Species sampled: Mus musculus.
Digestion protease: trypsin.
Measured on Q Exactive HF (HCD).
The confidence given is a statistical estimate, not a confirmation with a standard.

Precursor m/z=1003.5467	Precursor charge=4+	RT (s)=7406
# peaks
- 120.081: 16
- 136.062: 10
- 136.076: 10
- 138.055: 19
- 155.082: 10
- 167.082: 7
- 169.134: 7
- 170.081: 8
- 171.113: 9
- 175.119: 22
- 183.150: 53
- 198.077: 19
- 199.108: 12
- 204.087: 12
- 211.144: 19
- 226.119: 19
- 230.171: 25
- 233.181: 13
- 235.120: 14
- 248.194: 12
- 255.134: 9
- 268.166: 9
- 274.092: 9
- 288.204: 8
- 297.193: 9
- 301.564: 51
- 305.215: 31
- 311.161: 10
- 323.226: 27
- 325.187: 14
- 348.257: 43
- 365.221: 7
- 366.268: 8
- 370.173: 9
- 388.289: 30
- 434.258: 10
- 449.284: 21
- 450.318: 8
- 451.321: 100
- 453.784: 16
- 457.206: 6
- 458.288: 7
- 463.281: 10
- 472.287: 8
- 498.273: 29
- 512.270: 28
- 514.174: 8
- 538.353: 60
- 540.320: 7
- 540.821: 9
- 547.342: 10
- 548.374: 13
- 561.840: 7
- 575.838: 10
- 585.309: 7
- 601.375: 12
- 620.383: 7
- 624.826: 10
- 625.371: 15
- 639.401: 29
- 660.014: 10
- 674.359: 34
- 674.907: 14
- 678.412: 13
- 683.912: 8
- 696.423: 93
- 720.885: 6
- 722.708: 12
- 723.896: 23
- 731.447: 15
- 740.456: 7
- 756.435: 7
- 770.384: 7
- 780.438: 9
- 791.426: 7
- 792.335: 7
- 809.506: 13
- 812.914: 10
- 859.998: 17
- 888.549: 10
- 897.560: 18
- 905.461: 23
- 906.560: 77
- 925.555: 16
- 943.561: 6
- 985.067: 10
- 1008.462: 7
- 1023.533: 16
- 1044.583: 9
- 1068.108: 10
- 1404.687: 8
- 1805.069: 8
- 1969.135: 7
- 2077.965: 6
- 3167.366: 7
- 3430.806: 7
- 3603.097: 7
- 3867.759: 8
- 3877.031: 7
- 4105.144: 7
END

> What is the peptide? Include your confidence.
[TMTpro]-RAS[Phospho]AGPVPGAVVIAEGLHPSLPSPTGNSTPLGTSK[TMTpro]
Probability correct: 99%

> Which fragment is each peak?
ion	m/z
internal-GP	155.082
internal-AV	171.113
internal-LP-28	183.150
internal-PT	199.108
internal-LP	211.144
internal-AGP	226.119
internal-HP	235.120
internal-PLG	268.166
cleaved tag	305.215
internal-AGPV	325.187
b5-98^2	365.221
internal-PTGN	370.173
y1	451.321
y6^2	453.784
internal-PTGNS	457.206
b7-98^2	463.281
b7^2	512.270
y2	538.353
b9-98^2	540.320
b9-98^2 M+1	540.821
b10-98^2	575.838
b3-98	601.375
b10^2	624.826
b11-98^2	625.371
y3	639.401
b11^2	674.359
b12-98^2	674.907
y4-18	678.412
y4	696.423
b12^2	723.896
b13-98^2	731.447
b4	770.384
b13^2	780.438
y5	809.506
b16-98^2	859.998
y6-18	888.549
y6	906.560
b7-98	925.555
b18-98^2	985.067
b7	1023.533
b18-98	1969.135

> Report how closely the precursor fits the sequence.
The error is +2.2 ppm relative to the theoretical m/z of 1003.5445.